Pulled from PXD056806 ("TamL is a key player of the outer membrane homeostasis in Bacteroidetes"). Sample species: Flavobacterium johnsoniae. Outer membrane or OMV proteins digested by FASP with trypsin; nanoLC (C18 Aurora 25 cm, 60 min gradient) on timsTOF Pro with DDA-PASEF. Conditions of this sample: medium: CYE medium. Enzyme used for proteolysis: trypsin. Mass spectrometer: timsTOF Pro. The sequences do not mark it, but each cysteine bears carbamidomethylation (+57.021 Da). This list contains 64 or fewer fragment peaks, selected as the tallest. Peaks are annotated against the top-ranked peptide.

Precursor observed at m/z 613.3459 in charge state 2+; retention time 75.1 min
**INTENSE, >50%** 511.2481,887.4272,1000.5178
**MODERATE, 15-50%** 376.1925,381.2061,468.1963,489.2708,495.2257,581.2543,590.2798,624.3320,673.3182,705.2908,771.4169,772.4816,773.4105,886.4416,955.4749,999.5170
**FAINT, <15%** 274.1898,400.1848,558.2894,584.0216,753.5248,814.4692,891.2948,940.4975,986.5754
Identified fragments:
ILDF internal: 489.2708
y4+: 511.2481
y5+: 624.3320
y6+: 771.4169
y7+: 886.4416
y8+: 999.5170
Likeliest peptide: IILDFISNYK, very strong, 99%
Mods: none
Elemental formula: C59H92N12O16
Mass error: +1.5 ppm
Intensity explained: 28%
Bond coverage: 5 of 9
Measured neutral mass: 1224.677 Da